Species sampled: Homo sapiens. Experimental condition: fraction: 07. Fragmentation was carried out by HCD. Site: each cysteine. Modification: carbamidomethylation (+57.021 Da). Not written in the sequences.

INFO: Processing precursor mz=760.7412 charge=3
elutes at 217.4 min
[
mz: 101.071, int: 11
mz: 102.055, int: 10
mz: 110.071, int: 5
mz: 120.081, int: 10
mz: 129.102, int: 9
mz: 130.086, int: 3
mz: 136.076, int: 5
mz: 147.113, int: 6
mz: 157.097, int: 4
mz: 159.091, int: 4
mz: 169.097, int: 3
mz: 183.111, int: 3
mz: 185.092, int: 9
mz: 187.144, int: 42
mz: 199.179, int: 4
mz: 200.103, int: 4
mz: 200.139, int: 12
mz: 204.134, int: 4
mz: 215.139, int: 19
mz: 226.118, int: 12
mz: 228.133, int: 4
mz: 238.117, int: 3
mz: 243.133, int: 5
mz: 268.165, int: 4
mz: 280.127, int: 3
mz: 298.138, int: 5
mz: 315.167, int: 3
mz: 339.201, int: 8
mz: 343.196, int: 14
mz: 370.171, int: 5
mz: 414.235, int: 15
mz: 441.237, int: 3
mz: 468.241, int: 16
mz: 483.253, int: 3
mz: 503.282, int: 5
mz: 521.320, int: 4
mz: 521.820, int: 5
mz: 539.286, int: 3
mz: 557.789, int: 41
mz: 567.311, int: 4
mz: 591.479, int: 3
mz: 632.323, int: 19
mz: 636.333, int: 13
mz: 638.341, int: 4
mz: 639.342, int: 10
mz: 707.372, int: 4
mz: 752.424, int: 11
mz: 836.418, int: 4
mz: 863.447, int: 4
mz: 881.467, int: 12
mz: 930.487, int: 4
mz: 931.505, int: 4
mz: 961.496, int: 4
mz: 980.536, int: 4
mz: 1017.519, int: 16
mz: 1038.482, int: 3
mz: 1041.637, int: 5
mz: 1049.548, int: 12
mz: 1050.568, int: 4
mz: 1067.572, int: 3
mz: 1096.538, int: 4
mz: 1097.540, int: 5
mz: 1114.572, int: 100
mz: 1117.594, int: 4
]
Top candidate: TIQAPQLEVSVPSANIEGLEGK [very high]
Mods: none
Chemical formula: C99H166N26O35
From protein: Neuroblast differentiation-associated protein AHNAK (AHNAK, Q09666)
Species: Homo sapiens
Marked peaks: 101.07 [immonium Q] | 102.06 [immonium E] | 129.10 [y1-H2O] | 130.09 [y1-NH3] | 147.11 [y1] | 157.10 [internal-PS-CO] | 169.10 [internal-AP] | 185.09 [internal-PS] | 187.14 [a2] | 200.10 [internal-QA] | 200.14 [internal-NI-CO] | 204.13 [y2] | 215.14 [b2] | 226.12 [internal-PQ] | 228.13 [internal-NI] | 243.13 [internal-LE] | 315.17 [y3-H2O] | 339.20 [internal-PQL] | 343.20 [b3] | 370.17 [internal-PSAN] | 414.24 [b4] | 468.24 [internal-PQLE] | 483.25 [internal-PSANI] | 503.28 [y5] | 557.79 [y11²⁺] | 567.31 [internal-PQLEV] | 632.32 [y6] | 639.34 [b6] | 752.42 [b7] | 881.47 [b8] | 930.49 [y9] | 980.54 [b9] | 1017.52 [y10] | 1067.57 [b10] | 1097.54 [y11-NH3] | 1114.57 [y11]